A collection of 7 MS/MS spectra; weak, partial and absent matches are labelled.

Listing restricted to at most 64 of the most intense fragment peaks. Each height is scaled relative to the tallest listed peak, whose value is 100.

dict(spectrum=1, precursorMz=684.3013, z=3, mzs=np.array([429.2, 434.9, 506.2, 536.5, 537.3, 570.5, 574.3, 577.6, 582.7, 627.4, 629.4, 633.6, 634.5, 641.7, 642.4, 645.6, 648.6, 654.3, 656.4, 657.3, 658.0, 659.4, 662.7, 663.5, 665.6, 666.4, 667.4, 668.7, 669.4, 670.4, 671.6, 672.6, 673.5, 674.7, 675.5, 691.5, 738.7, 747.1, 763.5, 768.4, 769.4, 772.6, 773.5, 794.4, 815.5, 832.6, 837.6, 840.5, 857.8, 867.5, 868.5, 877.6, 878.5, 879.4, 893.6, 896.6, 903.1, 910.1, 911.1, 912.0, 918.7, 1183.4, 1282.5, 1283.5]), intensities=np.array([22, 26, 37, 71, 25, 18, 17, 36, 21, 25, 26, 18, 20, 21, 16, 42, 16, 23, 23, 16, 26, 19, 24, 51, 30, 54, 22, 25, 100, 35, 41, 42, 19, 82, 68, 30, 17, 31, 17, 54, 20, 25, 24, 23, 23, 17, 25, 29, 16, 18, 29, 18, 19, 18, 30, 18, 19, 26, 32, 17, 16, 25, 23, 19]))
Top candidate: YTPYEANNDDVVYEMAR selected as M+1 (prob. 99%)
Bond coverage: 10 of 16; Precursor neutral mass: 2049.882 Da (M+1 peak)
What each peak is:
506.2,y4
669.4,y5
768.4,y6
867.5,y7
663.5,y11^2
763.5,y13^2
893.6,y15^2
654.3,b5
1183.4,b10
1282.5,b11
641.7,b11^2
691.5,b12^2
837.6,b14^2
903.1,b15^2
670.4,y5 M+1
769.4,y6 M+1
1283.5,b11 M+1

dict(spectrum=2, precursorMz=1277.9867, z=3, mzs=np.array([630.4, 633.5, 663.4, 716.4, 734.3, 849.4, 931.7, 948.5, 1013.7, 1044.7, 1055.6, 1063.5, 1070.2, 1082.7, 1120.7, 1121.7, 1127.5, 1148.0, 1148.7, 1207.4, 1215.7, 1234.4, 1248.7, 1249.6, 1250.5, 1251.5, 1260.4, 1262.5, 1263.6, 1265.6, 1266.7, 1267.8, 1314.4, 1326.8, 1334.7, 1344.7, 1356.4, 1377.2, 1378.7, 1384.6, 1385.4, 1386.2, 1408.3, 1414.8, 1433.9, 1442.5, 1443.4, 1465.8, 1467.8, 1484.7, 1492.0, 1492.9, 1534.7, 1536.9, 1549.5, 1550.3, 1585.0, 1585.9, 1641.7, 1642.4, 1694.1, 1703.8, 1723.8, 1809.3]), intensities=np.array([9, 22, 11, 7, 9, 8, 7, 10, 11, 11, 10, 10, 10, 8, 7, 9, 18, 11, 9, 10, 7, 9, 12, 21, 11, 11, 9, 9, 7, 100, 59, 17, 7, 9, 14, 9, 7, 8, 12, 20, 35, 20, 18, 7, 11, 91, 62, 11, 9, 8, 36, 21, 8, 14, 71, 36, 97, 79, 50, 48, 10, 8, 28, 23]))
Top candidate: SQGNYIADVDGNVMLDIFTQIASIPIGYNHPNLLK selected as M+1 (prob. 65%) or SQGNYIADVDGN[+0.9840]VMLDIFTQIASIPIGYNHPNLLK (prob. 20%)
A deamidated peptide is hard to tell from a heavier isotope of the unmodified one.
Precursor neutral mass: 3830.938 Da (M+1 peak)
What each peak is, assuming the first:
1055.6,y9
1265.6,y11
633.5,y11^2
1378.7,y12
1465.8,y13
1536.9,y14
1013.7,y18^2
1070.2,y19^2
1127.5,y20^2
1249.6,y22^2
1356.4,y24^2
1384.6,y25^2
1442.5,y26^2
1492.0,y27^2
1549.5,y28^2
1585.0,y29^2
1641.7,y30^2
663.4,b6
734.3,b7
849.4,b8
948.5,b9
1063.5,b10
1120.7,b11
1234.4,b12
1148.0,b21^2
716.4,b7-18
1082.7,b20-18^2
1408.3,b27-18^2
1248.7,y11-17 or y34^3
1266.7,y11 M+1

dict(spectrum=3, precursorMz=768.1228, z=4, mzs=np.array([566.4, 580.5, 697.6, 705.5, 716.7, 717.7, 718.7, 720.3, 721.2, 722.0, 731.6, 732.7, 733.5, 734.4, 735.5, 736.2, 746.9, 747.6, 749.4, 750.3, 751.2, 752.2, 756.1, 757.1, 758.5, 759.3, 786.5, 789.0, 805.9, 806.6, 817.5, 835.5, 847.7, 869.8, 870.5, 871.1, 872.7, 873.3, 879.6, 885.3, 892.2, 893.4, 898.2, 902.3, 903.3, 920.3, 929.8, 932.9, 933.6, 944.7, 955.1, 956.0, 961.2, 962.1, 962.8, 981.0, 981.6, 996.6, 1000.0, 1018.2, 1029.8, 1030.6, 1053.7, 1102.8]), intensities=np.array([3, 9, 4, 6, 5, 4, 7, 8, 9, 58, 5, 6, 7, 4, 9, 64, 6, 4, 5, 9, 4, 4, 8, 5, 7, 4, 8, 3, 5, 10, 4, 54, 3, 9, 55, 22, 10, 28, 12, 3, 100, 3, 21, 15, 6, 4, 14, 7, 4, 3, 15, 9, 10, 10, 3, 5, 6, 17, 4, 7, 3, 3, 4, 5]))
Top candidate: HGQNKVSVEETWNNIQQNVNEDETKK selected as M+1 (prob. 40%)
Precursor neutral mass: 3068.462 Da (M+1 peak)
What each peak is:
749.4,y6
981.0,y16^2
835.5,y21^3
736.2,b19^3

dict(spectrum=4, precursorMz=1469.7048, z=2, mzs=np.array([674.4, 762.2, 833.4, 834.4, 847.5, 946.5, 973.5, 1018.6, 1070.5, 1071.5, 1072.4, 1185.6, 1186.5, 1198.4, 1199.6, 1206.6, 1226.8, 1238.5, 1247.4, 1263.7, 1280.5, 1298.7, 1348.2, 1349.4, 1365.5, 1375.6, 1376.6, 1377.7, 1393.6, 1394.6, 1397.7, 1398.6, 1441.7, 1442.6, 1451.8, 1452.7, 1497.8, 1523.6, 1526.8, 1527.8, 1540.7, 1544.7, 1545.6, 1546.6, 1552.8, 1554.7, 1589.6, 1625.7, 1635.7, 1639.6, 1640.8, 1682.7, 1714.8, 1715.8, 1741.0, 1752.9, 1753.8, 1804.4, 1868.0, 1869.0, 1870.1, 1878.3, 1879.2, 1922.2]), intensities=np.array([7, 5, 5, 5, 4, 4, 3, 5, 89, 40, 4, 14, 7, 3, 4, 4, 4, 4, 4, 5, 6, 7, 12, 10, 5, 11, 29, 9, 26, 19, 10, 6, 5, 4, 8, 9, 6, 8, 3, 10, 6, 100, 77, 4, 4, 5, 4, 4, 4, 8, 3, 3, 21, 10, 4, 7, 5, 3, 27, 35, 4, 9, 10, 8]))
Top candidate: LLNQEEGEFYGIPVTDDAIANMNDLR selected as M+1 (prob. 90%)
Bond coverage: 8 of 25; Precursor neutral mass: 2937.395 Da (M+1 peak)
What each peak is:
762.2,y6
833.4,y7
946.5,y8
1247.4,y11
1544.7,y14
1714.8,y16
1280.5,b11
1393.6,b12
1589.6,b14
1526.8,y14-18
1206.6,b10-17
1263.7,b11-17
1375.6,b12-18
1376.6,b12-17
1365.5,a12
1377.7,b12-17 M+1
1394.6,b12 M+1
1545.6,y14 M+1
1715.8,y16 M+1

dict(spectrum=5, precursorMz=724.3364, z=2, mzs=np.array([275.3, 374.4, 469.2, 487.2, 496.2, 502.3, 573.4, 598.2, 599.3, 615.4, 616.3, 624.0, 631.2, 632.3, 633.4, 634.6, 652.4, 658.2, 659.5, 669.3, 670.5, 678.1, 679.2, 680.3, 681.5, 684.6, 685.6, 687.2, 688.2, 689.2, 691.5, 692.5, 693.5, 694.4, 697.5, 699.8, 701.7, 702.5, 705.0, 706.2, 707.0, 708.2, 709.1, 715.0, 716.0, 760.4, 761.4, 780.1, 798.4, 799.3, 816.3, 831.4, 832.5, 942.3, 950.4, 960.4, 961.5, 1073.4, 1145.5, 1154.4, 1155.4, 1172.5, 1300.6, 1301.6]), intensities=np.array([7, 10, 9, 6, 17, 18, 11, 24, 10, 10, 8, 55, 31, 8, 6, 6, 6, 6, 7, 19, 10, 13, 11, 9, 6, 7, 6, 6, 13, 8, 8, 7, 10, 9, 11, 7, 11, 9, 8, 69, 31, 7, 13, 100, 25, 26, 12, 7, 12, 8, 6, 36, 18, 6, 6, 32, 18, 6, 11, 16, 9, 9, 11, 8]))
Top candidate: EATGQEAEEQVQK selected as M+1 (prob. 99%)
Bond coverage: 11 of 12; Precursor neutral mass: 1446.658 Da (M+1 peak)
What each peak is:
275.3,y2
374.4,y3
502.3,y4
631.2,y5
760.4,y6
831.4,y7
960.4,y8
1145.5,y10
573.4,y10^2
624.0,y11^2
659.5,y12^2
487.2,b5
687.2,b7
816.3,b8
1073.4,b10
1172.5,b11
1300.6,b12
942.3,y8-18
469.2,b5-18
598.2,b6-18
669.3,b7-18
798.4,b8-18
1154.4,b11-18
715.0,p-18^2
599.3,b6-18 M+1
632.3,y5 M+1
670.5,b7-18 M+1
761.4,y6 M+1
832.5,y7 M+1
961.5,y8 M+1
1301.6,b12 M+1

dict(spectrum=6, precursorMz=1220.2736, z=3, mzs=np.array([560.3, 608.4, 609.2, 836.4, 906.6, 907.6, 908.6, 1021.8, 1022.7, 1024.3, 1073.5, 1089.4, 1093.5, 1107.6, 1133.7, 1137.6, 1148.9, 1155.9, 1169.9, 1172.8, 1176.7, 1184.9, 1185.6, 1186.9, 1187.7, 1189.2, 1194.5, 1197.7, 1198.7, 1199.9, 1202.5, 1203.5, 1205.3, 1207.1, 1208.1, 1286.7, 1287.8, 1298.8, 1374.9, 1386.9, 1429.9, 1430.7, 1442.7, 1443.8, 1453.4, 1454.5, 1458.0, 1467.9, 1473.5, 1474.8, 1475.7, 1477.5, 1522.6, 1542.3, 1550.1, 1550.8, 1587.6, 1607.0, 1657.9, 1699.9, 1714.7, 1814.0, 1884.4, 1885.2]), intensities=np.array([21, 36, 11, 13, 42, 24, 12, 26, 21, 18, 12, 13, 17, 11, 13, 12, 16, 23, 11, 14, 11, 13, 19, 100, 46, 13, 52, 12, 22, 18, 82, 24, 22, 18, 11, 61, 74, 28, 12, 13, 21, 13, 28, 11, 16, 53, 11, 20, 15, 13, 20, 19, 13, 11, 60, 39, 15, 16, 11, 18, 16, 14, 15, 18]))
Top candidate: LFDAIPSPYDNQIQAENANN[+0.9840]GVAPPDLSYVVLGR (prob. 45%) or LFDAIPSPYDNQIQAENAN[+0.9840]NGVAPPDLSYVVLGR (prob. 10%) or LFDAIPSPYDN[+0.9840]QIQAENANNGVAPPDLSYVVLGR (prob. 10%) or LFDAIPSPYDNQIQAEN[+0.9840]ANNGVAPPDLSYVVLGR (prob. 5%)
The fragments leave the site open.
Precursor neutral mass: 3657.799 Da
What each peak is, assuming the first:
906.6,y8
1021.8,y9
608.4,y11^2
1286.7,y12
1442.7,y14
836.4,y16^2
1093.5,y21^2
1607.0,y30^2
1699.9,y32^2
560.3,b5
1474.8,b13
1137.6,b21^2
1186.9,b22^2
1477.5,b28^2
1657.9,b31^2
1714.7,b32^2
1197.7,y11-18
1198.7,y11-17
1550.1,y29^2 or b29-18^2
907.6,y8 M+1
1022.7,y9 M+1
1199.9,y11-17 M+1
1443.8,y14 M+1

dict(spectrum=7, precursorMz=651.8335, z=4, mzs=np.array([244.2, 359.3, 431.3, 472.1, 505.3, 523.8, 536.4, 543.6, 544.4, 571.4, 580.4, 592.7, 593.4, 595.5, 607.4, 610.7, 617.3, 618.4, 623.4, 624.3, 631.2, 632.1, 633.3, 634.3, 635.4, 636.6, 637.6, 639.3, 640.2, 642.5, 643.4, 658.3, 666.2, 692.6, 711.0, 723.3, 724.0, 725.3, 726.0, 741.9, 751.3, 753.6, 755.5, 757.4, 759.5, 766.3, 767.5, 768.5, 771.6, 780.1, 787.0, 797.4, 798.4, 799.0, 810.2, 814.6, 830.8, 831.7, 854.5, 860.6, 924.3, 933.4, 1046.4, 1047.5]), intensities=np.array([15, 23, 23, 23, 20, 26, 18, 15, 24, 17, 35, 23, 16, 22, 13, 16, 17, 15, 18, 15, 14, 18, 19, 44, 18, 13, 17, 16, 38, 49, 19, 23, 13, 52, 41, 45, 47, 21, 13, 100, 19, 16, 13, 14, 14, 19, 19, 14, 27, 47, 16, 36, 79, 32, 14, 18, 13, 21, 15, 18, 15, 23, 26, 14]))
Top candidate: N[+0.9840]GEINFQELINFIEGAGVNLQQR (prob. 60%) or NGEIN[+0.9840]FQELINFIEGAGVNLQQR (prob. 15%) or NGEINFQ[+0.9840]ELINFIEGAGVNLQQR (prob. 10%)
The fragments leave the site open.
Precursor neutral mass: 2603.305 Da
What each peak is, assuming the first:
431.3,y3
544.4,y4
757.4,y6
814.6,y7
536.4,y10^2
723.3,y13^2
780.1,y14^2
933.4,b8
1046.4,b9
580.4,b10^2
637.6,b11^2
711.0,b12^2
860.6,b15^2
797.4,y7-17
658.3,y5 or b6-18
1047.5,b9 M+1

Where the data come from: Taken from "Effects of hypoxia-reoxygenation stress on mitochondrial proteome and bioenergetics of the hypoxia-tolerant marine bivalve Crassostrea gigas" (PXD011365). The sample under study is from Magallana gigas. The digestion used trypsin. Fragment masses are of low resolution, good to about 0.5 m/z.